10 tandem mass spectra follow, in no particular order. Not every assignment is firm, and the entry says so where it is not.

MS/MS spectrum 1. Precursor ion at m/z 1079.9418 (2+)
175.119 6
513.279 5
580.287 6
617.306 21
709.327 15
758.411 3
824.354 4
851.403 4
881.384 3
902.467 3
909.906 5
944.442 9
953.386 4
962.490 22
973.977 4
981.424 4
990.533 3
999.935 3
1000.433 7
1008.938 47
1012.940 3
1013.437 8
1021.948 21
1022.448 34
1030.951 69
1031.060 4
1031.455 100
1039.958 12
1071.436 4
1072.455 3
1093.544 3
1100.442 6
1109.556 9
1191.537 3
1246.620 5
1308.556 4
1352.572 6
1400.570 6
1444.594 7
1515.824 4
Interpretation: no confident match

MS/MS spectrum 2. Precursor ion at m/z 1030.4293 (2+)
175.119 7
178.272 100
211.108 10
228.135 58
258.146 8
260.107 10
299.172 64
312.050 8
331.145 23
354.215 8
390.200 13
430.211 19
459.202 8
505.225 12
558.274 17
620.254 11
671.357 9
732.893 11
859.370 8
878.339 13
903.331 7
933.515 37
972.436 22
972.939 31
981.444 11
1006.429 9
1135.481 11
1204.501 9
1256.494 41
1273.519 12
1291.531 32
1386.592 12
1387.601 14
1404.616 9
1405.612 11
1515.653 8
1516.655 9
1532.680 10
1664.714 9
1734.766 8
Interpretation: VQAMQISS[Phospho]EKEEDDNEK (confidence 80%); alternatively VQAMQIS[Phospho]SEKEEDDNEK (confidence 20%)
The site of the modification is ambiguous.
Ion assignments for the leading candidate:
175.119 7 ?
178.272 100 ?
211.108 10 b_2-NH3
228.135 58 b_2
258.146 8 y_2-H2O
260.107 10 int MQ
299.172 64 b_3
312.050 8 ?
331.145 23 int QAM
354.215 8 ?
390.200 13 y_3
430.211 19 b_4
459.202 8 int QAMQ
505.225 12 y_4
558.274 17 b_5
620.254 11 y_5
671.357 9 b_6
732.893 11 ?
859.370 8 ?
878.339 13 y_7
903.331 7 ?
933.515 37 ?
972.436 22 ?
972.939 31 ?
981.444 11 parent-H3PO4++
1006.429 9 y_8
1135.481 11 y_9
1204.501 9 y_10-H3PO4
1256.494 41 ?
1273.519 12 ?
1291.531 32 y_11-H3PO4
1386.592 12 ?
1387.601 14 ?
1404.616 9 y_12-H3PO4
1405.612 11 y_12-H3PO4 M+1
1515.653 8 ?
1516.655 9 ?
1532.680 10 y_13-H3PO4
1664.714 9 ?
1734.766 8 y_15-H3PO4

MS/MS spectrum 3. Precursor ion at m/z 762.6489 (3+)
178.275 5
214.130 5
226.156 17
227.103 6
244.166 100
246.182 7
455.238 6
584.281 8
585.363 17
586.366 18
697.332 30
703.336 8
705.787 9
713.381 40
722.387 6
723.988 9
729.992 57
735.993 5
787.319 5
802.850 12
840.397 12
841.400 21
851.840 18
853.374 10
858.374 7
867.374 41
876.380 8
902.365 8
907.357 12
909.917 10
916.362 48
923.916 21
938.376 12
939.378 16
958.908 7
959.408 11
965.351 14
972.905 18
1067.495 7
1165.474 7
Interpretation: GRTAS[Phospho]ETRS[Phospho]EGSEYEEIPK (confidence 20%); alternatively GRTASETRS[Phospho]EGS[Phospho]EYEEIPK (confidence 20%); alternatively GRT[Phospho]ASETRS[Phospho]EGSEYEEIPK (confidence 15%); alternatively GRTAS[Phospho]ETRSEGS[Phospho]EYEEIPK (confidence 15%)
The site of the modification is ambiguous.
Ion assignments for the leading candidate:
178.275 5 ?
214.130 5 b_2
226.156 17 y_2-H2O
227.103 6 ?
244.166 100 y_2
246.182 7 ?
455.238 6 b_5-H3PO4
584.281 8 b_6-H3PO4
585.363 17 ?
586.366 18 ?
697.332 30 ?
703.336 8 y_12-H3PO4++
705.787 9 b_13-H3PO4++
713.381 40 ?
722.387 6 ?
723.988 9 ?
729.992 57 parent-H3PO4+++
735.993 5 ?
787.319 5 b_14-H3PO4++
802.850 12 y_13++
840.397 12 ?
841.400 21 ?
851.840 18 b_15-H3PO4++
853.374 10 ?
858.374 7 ?
867.374 41 y_14++
876.380 8 ?
902.365 8 ?
907.357 12 ?
909.917 10 ?
916.362 48 b_16-H3PO4++
923.916 21 ?
938.376 12 ?
939.378 16 ?
958.908 7 ?
959.408 11 ?
965.351 14 b_16++
972.905 18 b_17-H3PO4++
1067.495 7 ?
1165.474 7 ?

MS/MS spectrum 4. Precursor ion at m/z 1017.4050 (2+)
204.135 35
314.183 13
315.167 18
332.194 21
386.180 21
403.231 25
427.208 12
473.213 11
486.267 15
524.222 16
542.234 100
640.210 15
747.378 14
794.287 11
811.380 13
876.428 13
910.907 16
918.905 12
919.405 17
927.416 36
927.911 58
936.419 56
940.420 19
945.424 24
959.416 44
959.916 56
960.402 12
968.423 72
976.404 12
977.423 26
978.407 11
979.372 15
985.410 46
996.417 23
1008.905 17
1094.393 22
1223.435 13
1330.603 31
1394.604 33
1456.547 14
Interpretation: DGGRSS[Phospho]PGGQDEGGFM[Oxidation]AQGK (confidence 95%)
Chemical formula: C77H121N26O35PS; Precursor mass error: +0.4 ppm
Ion assignments:
204.135 35 y_2
314.183 13 y_3-H2O
315.167 18 y_3-NH3
332.194 21 y_3
386.180 21 b_4
403.231 25 y_4
427.208 12 ?
473.213 11 b_5
486.267 15 y_5-CH4SO
524.222 16 ?
542.234 100 b_6-H3PO4
640.210 15 b_6
747.378 14 y_8-CH4SO
794.287 11 b_8
811.380 13 y_8
876.428 13 y_9-CH4SO
910.907 16 y_19-H3PO4++
918.905 12 ?
919.405 17 ?
927.416 36 ?
927.911 58 ?
936.419 56 ?
940.420 19 y_9
945.424 24 ?
959.416 44 ?
959.916 56 ?
960.402 12 ?
968.423 72 parent-H3PO4++
976.404 12 ?
977.423 26 ?
978.407 11 ?
979.372 15 b_10
985.410 46 parent-CH4SO++
996.417 23 b_11-H3PO4
1008.905 17 ?
1094.393 22 b_11
1223.435 13 b_12
1330.603 31 y_14-CH4SO
1394.604 33 y_14
1456.547 14 ?

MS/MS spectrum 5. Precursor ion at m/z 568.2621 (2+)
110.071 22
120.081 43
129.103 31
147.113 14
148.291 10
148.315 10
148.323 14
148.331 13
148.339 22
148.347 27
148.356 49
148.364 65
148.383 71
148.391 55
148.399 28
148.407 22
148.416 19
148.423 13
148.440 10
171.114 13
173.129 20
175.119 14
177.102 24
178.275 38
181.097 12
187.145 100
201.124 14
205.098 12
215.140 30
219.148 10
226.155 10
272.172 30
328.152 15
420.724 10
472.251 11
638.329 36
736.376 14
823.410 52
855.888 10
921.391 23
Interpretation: TLSS[Phospho]FFTPR (confidence 70%); alternatively TLSSFFT[Phospho]PR (confidence 25%)
The site of the modification is ambiguous.
Ion assignments for the leading candidate:
110.071 22 ?
120.081 43 imm. F
129.103 31 ?
147.113 14 ?
148.291 10 ?
148.315 10 ?
148.323 14 ?
148.331 13 ?
148.339 22 ?
148.347 27 ?
148.356 49 ?
148.364 65 ?
148.383 71 ?
148.391 55 ?
148.399 28 ?
148.407 22 ?
148.416 19 ?
148.423 13 ?
148.440 10 ?
171.114 13 ?
173.129 20 ?
175.119 14 y_1
177.102 24 ?
178.275 38 ?
181.097 12 ?
187.145 100 a_2
201.124 14 ?
205.098 12 ?
215.140 30 b_2
219.148 10 ?
226.155 10 ?
272.172 30 y_2
328.152 15 ?
420.724 10 ?
472.251 11 ?
638.329 36 ?
736.376 14 y_6-H3PO4
823.410 52 y_7-H3PO4
855.888 10 ?
921.391 23 y_7

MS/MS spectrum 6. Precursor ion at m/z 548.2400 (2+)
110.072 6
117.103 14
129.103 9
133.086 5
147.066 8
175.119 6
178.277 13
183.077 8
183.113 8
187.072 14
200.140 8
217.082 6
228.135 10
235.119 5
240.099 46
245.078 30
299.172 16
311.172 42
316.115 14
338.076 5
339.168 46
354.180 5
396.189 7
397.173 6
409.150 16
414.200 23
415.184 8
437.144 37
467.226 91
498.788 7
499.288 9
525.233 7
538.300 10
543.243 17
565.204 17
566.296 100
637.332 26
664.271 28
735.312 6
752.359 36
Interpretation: unassigned

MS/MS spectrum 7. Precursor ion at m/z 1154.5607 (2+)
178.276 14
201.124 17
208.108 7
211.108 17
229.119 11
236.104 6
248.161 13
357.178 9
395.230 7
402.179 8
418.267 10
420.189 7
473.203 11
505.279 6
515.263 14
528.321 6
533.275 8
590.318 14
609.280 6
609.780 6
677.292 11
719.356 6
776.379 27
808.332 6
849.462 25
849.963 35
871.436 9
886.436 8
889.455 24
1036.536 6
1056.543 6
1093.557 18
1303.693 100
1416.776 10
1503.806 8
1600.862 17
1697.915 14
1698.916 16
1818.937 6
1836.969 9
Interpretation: DLQSS[Phospho]PPSLPLGFLGEGDAVTK (confidence 65%); alternatively DLQS[Phospho]SPPSLPLGFLGEGDAVTK (confidence 35%)
The site of the modification is ambiguous.
Ion assignments for the leading candidate:
178.276 14 ?
201.124 17 a_2
208.108 7 ?
211.108 17 b_2-H2O
229.119 11 b_2
236.104 6 ?
248.161 13 y_2
357.178 9 b_3
395.230 7 int PPSL
402.179 8 ?
418.267 10 y_4
420.189 7 ?
473.203 11 ?
505.279 6 ?
515.263 14 ?
528.321 6 int PLGFL
533.275 8 ?
590.318 14 y_6
609.280 6 ?
609.780 6 ?
677.292 11 ?
719.356 6 y_7
776.379 27 y_8
808.332 6 ?
849.462 25 y_17++
849.963 35 y_17++ M+1
871.436 9 ?
886.436 8 ?
889.455 24 ?
1036.536 6 y_10
1056.543 6 ?
1093.557 18 y_11
1303.693 100 y_13
1416.776 10 y_14
1503.806 8 y_15
1600.862 17 y_16
1697.915 14 y_17
1698.916 16 y_17 M+1
1818.937 6 ?
1836.969 9 ?

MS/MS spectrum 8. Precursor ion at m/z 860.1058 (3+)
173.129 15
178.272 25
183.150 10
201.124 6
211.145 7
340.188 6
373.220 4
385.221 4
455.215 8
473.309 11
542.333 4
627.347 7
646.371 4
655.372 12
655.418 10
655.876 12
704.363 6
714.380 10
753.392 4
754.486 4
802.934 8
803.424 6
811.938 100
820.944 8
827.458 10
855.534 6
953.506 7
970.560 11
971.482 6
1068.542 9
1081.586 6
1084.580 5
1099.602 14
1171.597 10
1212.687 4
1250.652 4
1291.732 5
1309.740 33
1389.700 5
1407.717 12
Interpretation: TVKQEQINTEPLEDTVLS[Phospho]PTKK (confidence 98%)
Chemical formula: C108H185N28O42P; Precursor mass error: +0.7 ppm
Ion assignments:
173.129 15 a_2
178.272 25 ?
183.150 10 int PL-CO
201.124 6 b_2
211.145 7 int PL
340.188 6 int EPL
373.220 4 ?
385.221 4 ?
455.215 8 int PLED
473.309 11 y_4
542.333 4 y_5-H3PO4
627.347 7 ?
646.371 4 ?
655.372 12 y_12-H3PO4++
655.418 10 y_6-H3PO4
655.876 12 y_12-H3PO4++ M+1
704.363 6 y_12++
714.380 10 b_6
753.392 4 y_6
754.486 4 y_7-H3PO4
802.934 8 ?
803.424 6 ?
811.938 100 ?
820.944 8 ?
827.458 10 b_7
855.534 6 y_8-H3PO4
953.506 7 y_8
970.560 11 y_9-H3PO4
971.482 6 ?
1068.542 9 y_9
1081.586 6 ?
1084.580 5 ?
1099.602 14 y_10-H3PO4
1171.597 10 b_10
1212.687 4 y_11-H3PO4
1250.652 4 b_11-H2O
1291.732 5 ?
1309.740 33 y_12-H3PO4
1389.700 5 y_12-H2O
1407.717 12 y_12

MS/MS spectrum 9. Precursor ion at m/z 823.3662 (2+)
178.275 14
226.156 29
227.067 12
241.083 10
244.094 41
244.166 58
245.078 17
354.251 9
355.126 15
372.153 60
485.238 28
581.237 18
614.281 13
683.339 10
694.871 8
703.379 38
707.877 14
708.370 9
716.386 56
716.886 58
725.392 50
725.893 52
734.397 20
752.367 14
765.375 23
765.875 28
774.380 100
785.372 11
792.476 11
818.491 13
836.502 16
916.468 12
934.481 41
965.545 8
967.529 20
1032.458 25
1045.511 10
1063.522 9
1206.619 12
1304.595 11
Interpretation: DQQLEPKKS[Phospho]TS[Phospho]PK (confidence 65%); alternatively DQQLEPKKST[Phospho]S[Phospho]PK (confidence 30%)
The site of the modification is ambiguous.
Ion assignments for the leading candidate:
178.275 14 ?
226.156 29 y_2-H2O
227.067 12 b_2-NH3
241.083 10 ?
244.094 41 b_2
244.166 58 y_2
245.078 17 ?
354.251 9 int PKK
355.126 15 b_3-NH3
372.153 60 b_3
485.238 28 b_4
581.237 18 ?
614.281 13 b_5
683.339 10 ?
694.871 8 ?
703.379 38 ?
707.877 14 ?
708.370 9 ?
716.386 56 ?
716.886 58 ?
725.392 50 ?
725.893 52 ?
734.397 20 ?
752.367 14 ?
765.375 23 ?
765.875 28 ?
774.380 100 parent-H3PO4++
785.372 11 ?
792.476 11 ?
818.491 13 ?
836.502 16 ?
916.468 12 ?
934.481 41 y_8-H3PO4
965.545 8 ?
967.529 20 b_8
1032.458 25 y_8
1045.511 10 ?
1063.522 9 y_9-H3PO4
1206.619 12 ?
1304.595 11 b_11-H3PO4

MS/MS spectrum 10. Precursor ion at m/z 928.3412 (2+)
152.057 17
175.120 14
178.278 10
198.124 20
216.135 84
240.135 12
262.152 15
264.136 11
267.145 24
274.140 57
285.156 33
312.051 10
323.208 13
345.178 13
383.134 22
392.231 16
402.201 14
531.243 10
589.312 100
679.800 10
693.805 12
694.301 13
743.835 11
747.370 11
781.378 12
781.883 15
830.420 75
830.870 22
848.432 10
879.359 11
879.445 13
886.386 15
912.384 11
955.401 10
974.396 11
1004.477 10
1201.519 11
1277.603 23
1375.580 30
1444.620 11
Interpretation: no reliable match

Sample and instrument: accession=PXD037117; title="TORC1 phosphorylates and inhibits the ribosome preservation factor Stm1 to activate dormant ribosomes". Species in the dataset: Saccharomyces cerevisiae and Homo sapiens. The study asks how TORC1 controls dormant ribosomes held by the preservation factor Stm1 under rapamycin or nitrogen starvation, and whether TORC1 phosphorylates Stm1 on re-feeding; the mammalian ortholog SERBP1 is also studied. The instrument in this experiment was Orbitrap Fusion Lumos.